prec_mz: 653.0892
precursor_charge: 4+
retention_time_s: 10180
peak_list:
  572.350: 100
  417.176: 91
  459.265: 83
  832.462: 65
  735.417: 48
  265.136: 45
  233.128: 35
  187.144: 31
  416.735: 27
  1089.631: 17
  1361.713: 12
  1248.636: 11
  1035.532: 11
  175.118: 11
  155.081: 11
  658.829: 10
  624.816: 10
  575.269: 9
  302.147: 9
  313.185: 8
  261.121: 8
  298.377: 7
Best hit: KTETDNGKINFIPGFDPYIGNIR
Conf.: 0.90
Molecular formula: C118H181N31O36
Error: -0.3 ppm
Share of listed intensity explained: 79%
Cleavages seen: 8 of 22
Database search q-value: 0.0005
Precursor neutral mass: 2608.328 Da
Order not fixed by the main ion series: K1-D5, N6-F11, P13-D16, G20-I22
Assigned peaks: 155.081 -> PG internal | 175.118 -> y1+ | 233.128 -> PY-CO internal | 261.121 -> PY internal | 416.735 -> y7++ | 417.176 -> PGFD internal | 459.265 -> y4+ | 572.350 -> y5+ | 575.269 -> b5+ | 624.816 -> b11++ | 735.417 -> y6+ | 832.462 -> y7+ | 1248.636 -> b11+ | 1361.713 -> b12+

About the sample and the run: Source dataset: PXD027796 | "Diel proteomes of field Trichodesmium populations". Experimental condition: organism: Trichodesmium; material: colonies of mixed morphology; setting: open ocean surface, subtropical Atlantic; extract: SDS protein extract, tryptic digest. Cleavage enzyme: trypsin. Data were collected on Q Exactive HF.